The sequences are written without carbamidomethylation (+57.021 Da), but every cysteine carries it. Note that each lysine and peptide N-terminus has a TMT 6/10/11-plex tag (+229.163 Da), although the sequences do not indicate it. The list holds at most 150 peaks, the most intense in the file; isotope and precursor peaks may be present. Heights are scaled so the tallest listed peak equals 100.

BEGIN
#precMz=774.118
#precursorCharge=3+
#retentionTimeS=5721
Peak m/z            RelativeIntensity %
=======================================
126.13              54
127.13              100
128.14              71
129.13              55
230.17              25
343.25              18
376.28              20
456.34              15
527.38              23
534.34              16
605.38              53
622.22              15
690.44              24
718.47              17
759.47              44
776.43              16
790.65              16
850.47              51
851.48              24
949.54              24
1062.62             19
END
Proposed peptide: ILAYCVLPSENIIAASK
Certainty: fairly high
Calculated mass: 2319.3278 Da | Cleavages seen: 11 of 16 | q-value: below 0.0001
Assigned peaks: 126.13 [tag reporter], 127.13 [tag reporter], 128.14 [tag reporter], 129.13 [tag reporter], 230.17 [cleaved tag], 343.25 [b1], 376.28 [y1], 456.34 [b2], 527.38 [b3], 534.34 [y3], 605.38 [y4], 690.44 [b4], 718.47 [y5], 850.47 [b5], 851.48 [b5 iso1], 949.54 [b6], 1062.62 [b7]

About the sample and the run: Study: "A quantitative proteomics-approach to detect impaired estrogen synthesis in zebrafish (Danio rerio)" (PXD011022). Organism of origin: Danio rerio. Sample details: material: testis; time: 21 days exposure. Digestion enzyme: trypsin. Note that the instrument was Q Exactive.